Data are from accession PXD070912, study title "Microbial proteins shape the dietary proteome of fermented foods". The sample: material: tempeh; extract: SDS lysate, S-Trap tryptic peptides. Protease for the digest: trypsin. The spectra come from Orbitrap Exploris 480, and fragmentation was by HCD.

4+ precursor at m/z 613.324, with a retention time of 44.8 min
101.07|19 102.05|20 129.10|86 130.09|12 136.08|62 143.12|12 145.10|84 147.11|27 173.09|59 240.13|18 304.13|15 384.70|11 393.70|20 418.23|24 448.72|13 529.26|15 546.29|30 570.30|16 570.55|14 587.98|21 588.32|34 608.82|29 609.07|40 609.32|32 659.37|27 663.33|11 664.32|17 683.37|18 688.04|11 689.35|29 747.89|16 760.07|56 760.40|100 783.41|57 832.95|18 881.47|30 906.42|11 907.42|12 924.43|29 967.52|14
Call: TASEKTAPVAEKAKDYTLQAAEK
Confidence: confident, 99%
Mods: none
Peak assignments: y21+++ M+1 = 760.40; y1-H2O = 129.10; a2 = 145.10; imm. Y = 136.08; b2 = 173.09; y14++ = 783.41; y21+++ = 760.07; prec-NH3++++ = 609.07; prec-NH3++++ M+1 = 609.32; y5 = 546.29; y16++ = 881.47; b7 = 689.35; prec-H2O++++ = 608.82; y6 = 659.37; y1 = 147.11; y4 = 418.23; imm. E = 102.05; b8++ = 393.70; imm. Q = 101.07; y15++ = 832.95; y12++ = 683.37; y21++++ = 570.30; y13++ = 747.89; y5-NH3 = 529.26; y18++ = 967.52; y21++++ M+1 = 570.55; y1-NH3 = 130.09; b8-H2O++ = 384.70; y19+++ = 688.04